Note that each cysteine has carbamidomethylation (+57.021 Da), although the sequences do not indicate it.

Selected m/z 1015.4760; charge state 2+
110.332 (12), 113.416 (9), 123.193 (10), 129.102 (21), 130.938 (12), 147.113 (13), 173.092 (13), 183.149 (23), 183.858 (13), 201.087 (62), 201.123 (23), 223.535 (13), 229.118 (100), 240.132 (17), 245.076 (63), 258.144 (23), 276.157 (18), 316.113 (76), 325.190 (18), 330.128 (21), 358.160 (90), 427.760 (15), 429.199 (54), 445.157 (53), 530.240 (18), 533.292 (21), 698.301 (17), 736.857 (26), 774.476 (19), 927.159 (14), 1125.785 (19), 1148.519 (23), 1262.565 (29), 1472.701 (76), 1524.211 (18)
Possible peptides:
- IDEAEPLNDEELEEKEK [99%]
Chemical formula: C85H136N20O37; Theoretical neutral mass: 2028.9375 Da; Precursor error: -0.0 ppm; Bonds covered: 9 of 16; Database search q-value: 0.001; Observed mass: 2028.937 Da
Peak annotations:
110.332 12 n/a
113.416 9 n/a
123.193 10 n/a
129.102 21 y1-18
130.938 12 n/a
147.113 13 y1
173.092 13 EA-28 internal
183.149 23 n/a
183.858 13 n/a
201.087 62 EA internal
201.123 23 a2
223.535 13 n/a
229.118 100 b2
240.132 17 n/a
245.076 63 DE internal
258.144 23 y2-18
276.157 18 y2
316.113 76 DEA internal
325.190 18 PLN internal
330.128 21 EAE internal
358.160 90 b3
427.760 15 n/a
429.199 54 b4
445.157 53 DEAE internal
530.240 18 n/a
533.292 21 y4
698.301 17 PLNDEE internal
736.857 26 y12^2+
774.476 19 n/a
927.159 14 n/a
1125.785 19 n/a
1148.519 23 y9
1262.565 29 y10
1472.701 76 y12
1524.211 18 n/a

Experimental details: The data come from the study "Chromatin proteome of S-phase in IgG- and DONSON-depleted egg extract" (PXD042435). The sample was taken from Xenopus laevis. The sample: material: egg extract replicating chromatin; fraction: band 06. The proteins underwent trypsin digestion. Data were collected on Orbitrap Fusion Lumos.